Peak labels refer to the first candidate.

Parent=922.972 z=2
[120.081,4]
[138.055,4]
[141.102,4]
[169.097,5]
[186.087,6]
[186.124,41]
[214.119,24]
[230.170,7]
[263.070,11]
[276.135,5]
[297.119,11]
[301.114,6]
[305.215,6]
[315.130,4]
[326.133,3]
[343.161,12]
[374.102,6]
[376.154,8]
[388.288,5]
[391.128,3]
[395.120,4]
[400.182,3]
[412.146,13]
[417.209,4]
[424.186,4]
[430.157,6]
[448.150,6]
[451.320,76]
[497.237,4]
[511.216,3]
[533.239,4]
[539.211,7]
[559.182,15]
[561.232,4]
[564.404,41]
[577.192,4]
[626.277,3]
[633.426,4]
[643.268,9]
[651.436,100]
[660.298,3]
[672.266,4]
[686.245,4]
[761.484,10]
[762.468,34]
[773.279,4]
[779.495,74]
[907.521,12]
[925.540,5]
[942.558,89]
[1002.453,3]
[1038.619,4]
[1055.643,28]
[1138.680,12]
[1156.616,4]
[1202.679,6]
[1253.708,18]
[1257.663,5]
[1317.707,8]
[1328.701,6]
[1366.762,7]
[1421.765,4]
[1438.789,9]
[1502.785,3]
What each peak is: internal-GQ (186.087); a(2) (186.124); b(2) (214.119); internal-DM(+15.99) (263.070); internal-EGQ-H2O (297.119); internal-GQD (301.114); whole tag (305.215); internal-EGQ (315.130); b(3)-NH3 (326.133); b(3) (343.161); internal-DM(+15.99)L (376.154); internal-QDM(+15.99) (391.128); b(4) (400.182); internal-EGQD (430.157); internal-GQDM(+15.99) (448.150); y(1) (451.320); b(5)-NH3 (511.216); y(2) (564.404); y(3)-H2O (633.426); b(6) (643.268); y(3) (651.436); y(4)-H2O (761.484); y(4)-NH3 (762.468); b(7)-NH3 (773.279); y(4) (779.495); y(5)-NH3 (925.540); y(5) (942.558); b(9)-CH4SO (1002.453); y(6)-NH3 (1038.619); y(6) (1055.643); y(7)-CH4SO (1138.680); y(7) (1202.679); y(8)-CH4SO (1253.708); y(8) (1317.707); y(10)-CH4SO (1438.789); y(10) (1502.785)
Candidate peptides:
1) NVEGQDM(+15.99)LYQSLK(+304.21)	99%
Intensity explained: 82%; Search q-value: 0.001; Protein match: AP-2 complex subunit beta (Ap2b1, P62944); Position in protein: 880-892; Taxon: Rattus norvegicus; Observed mass: 1843.929 Da; Residues the ladder does not order: N1-V2

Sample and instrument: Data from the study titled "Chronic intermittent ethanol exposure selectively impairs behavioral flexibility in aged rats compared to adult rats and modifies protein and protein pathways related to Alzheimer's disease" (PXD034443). The material is from Rattus norvegicus. Conditions of this sample: material: hippocampus; time: young adult (8 weeks old at start); tmt mix: ethanol gavage and water gavage rats; fraction: 14. The protein sample was treated with trypsin for digestion. MS used: Q Exactive HF.